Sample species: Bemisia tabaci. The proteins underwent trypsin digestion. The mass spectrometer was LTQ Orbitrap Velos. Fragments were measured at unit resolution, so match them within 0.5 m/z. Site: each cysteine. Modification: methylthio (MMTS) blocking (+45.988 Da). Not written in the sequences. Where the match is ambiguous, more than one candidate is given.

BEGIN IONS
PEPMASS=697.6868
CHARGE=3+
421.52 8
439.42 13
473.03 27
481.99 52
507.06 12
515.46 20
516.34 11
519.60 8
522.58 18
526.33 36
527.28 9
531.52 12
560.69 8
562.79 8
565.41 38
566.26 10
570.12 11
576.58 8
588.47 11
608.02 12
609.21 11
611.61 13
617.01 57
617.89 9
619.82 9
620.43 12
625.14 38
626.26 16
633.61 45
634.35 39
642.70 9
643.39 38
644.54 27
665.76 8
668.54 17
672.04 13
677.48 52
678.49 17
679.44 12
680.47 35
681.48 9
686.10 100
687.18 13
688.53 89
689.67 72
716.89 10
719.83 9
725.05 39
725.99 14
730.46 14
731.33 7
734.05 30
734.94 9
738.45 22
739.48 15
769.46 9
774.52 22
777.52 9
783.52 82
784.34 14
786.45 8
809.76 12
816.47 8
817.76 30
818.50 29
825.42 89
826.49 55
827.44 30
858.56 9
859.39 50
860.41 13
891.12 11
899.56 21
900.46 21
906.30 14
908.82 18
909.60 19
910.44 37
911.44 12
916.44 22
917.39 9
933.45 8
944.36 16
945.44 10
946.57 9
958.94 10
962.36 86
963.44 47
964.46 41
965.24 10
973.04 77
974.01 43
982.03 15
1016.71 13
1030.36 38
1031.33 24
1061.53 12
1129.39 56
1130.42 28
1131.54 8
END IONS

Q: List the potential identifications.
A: {"RTVSAQSEGNVHSLVSYEK": "99%"}

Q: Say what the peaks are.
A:
* 825.42 = y7
* 962.36 = y8
* 783.52 = b15++
* 973.04 = b18++
* 617.01 = y11++
* 1129.39 = b11
* 826.49 = y7 M+1
* 677.48 = b13++
* 859.39 = b8
* 963.44 = y8 M+1
* 633.61 = b12++
* 725.05 = y13++
* 643.39 = b6
* 625.14 = y5
* 1030.36 = b10
* 565.41 = b11++
* 526.33 = y4 or y14+++
* 734.05 = b14++
* 1130.42 = b11 M+1
* 1031.33 = b10 M+1
* 916.44 = b9
* 738.45 = y6
* 626.26 = y5 M+1
* 860.41 = b8 M+1
* 1061.53 = y9
* 531.52 = y9++
* 588.47 = y10++

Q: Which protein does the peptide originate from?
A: Inosine-5'-monophosphate dehydrogenase (BEMITA_LOCUS347, A0A7S5HG01), residues 514 to 532.